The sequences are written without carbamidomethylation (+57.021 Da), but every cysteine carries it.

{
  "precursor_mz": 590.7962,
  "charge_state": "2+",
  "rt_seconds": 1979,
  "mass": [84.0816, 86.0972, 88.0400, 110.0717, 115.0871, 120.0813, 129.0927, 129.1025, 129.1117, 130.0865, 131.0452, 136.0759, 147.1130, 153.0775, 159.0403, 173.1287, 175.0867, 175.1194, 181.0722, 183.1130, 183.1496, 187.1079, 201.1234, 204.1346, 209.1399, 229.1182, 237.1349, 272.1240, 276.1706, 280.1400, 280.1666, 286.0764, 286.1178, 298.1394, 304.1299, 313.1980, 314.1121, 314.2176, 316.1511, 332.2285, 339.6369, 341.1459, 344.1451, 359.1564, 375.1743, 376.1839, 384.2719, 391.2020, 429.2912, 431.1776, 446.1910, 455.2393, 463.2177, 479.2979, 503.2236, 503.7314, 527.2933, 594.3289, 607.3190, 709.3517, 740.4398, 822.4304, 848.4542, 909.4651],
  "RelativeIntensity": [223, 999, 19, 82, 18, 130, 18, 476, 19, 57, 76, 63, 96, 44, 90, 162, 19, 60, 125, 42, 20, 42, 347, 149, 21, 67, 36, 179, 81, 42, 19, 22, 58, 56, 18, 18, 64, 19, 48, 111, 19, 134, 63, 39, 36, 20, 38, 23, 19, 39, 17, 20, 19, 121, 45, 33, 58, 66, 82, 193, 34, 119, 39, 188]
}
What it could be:
1. (carb)-DLSLDDFKGK, confident
Modifications: carbamylation on the N-terminus | Formula: C51H81N13O19 | Backbone bonds with an ion: 9 of 9 | Protein's organism: Homo sapiens | Observed mass: 1179.578 Da
What each peak is: 84.0816 -> immonium K-NH3 | 86.0972 -> immonium L/I | 88.0400 -> immonium D | 120.0813 -> immonium F | 129.1025 -> y1-H2O | 130.0865 -> y1-NH3 | 131.0452 -> a1 | 147.1130 -> y1 | 159.0403 -> b1 | 173.1287 -> internal LS-CO | 183.1130 -> internal LS-H2O | 187.1079 -> y2-NH3 | 201.1234 -> internal LS | 204.1346 -> y2 | 229.1182 -> internal LD | 272.1240 -> b2 | 276.1706 -> internal FK | 298.1394 -> internal SLD-H2O | 314.2176 -> y3-H2O | 316.1511 -> internal SLD | 332.2285 -> y3 | 341.1459 -> b3-H2O | 344.1451 -> internal LDD | 359.1564 -> b3 | 431.1776 -> internal SLDD | 455.2393 -> y8 2+ | 479.2979 -> y4 | 594.3289 -> y5 | 709.3517 -> y6 | 822.4304 -> y7 | 909.4651 -> y8

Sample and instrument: This one is from Homo sapiens. Sample details: material: lung tissue; clinical group: lung squamous cell carcinoma tumor; method: label-free LC-MS/MS, Q Exactive, basic reversed-phase fractionation; fraction: bRPLC fraction 07. Digest: trypsin. The data were collected using HCD fragmentation.